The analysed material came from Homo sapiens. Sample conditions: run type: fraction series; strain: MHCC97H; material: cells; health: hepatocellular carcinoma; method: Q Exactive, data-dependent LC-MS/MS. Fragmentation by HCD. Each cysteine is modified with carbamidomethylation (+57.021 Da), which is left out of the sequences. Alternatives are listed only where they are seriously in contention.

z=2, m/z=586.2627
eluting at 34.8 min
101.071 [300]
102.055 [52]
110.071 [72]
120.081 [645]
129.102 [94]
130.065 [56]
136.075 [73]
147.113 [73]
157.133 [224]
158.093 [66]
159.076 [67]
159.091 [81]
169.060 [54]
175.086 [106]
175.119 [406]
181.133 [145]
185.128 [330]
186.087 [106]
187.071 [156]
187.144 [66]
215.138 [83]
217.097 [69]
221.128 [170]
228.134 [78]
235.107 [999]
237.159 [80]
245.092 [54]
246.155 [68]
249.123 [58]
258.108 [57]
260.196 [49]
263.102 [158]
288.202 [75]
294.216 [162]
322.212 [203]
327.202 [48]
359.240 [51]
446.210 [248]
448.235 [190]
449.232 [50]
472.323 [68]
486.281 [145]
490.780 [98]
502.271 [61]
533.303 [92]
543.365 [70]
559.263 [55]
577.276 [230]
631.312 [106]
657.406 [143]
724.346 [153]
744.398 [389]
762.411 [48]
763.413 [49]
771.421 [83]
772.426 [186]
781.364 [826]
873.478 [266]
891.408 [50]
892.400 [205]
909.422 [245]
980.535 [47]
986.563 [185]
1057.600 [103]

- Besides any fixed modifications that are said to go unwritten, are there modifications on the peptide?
  No reportable modification.

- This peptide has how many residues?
  Number of residues: 9.

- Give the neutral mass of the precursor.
  The m/z less the proton mass (1.00728), all multiplied by 2, is 1170.511 Da.

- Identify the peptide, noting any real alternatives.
  1. DFQGFECIR (0.99)

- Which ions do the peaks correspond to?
  immonium Q: 101.071
immonium E: 102.055
immonium F: 120.081
y1-NH3: 158.093
y1: 175.119
QG internal: 186.087
a2: 235.107
b2-H2O: 245.092
b2: 263.102
y2: 288.202
y7-H2O++: 446.210
y3: 448.235
y4-H2O: 559.263
y4: 577.276
y5: 724.346
y6: 781.364
y7-H2O: 891.408
y7-NH3: 892.400
y7: 909.422

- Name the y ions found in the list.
  y1, y2, y3, y4, y5, y6 and y7.

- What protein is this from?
  Platelet-activating factor acetylhydrolase IB subunit beta (PAFAH1B1, P43034), residues 178 to 186.

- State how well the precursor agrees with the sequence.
  The calculated m/z equals 586.2637; accordingly, the error equals -1.7 ppm.

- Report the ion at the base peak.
  For m/z 235.107, the assignment is a2: the first 2 residues (DF), charge 1+, minus CO.